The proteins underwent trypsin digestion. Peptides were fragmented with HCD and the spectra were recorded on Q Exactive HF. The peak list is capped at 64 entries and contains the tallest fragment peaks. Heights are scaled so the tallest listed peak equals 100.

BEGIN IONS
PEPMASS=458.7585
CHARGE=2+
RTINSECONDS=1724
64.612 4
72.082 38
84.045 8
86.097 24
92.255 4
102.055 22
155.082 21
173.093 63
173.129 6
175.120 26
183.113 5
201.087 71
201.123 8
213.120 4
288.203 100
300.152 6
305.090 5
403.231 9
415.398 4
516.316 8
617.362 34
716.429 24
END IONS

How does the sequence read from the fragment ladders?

A precursor at m/z 458.7585 with charge 2+ means a neutral mass of 915.502 Da.

Start at 19.018 (water plus a proton) and follow the y series from the C-terminus:
y1 175.120: +156.102 = R
y2 288.203: +113.083 = L/I
y3 403.231: +115.028 = D
y4 516.316: +113.085 = L/I
y5 617.362: +101.046 = T
y6 716.429: +99.067 = V
Delta mass, final y ion to intact peptide (MH+): 200.08 = a gap (could be A + E, in either order)

b series from the N-terminal end, starting value H+ (1.007):
b2 201.087: +200.080 = a gap (could be A + E, in either order)
b3 300.152: +99.065 = V

These singly charged ions give only part of the sequence: [gap 200.080]VTLDLR. Any L could be I.

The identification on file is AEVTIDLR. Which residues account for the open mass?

200.080 Da is AE, whose residues add up to 200.080.
Whole peptide: calculated 915.503 Da, measured 915.502.

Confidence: high, 99%
Peak assignments:
mz,ion
72.082,imm. V
84.045,imm. E-H2O
86.097,imm. L/I
102.055,imm. E
173.093,a2
173.129,internal-VT-CO
175.120,y1
183.113,internal-VT-H2O
201.087,b2
201.123,internal-VT
288.203,y2
300.152,b3
403.231,y3
516.316,y4
617.362,y5
716.429,y6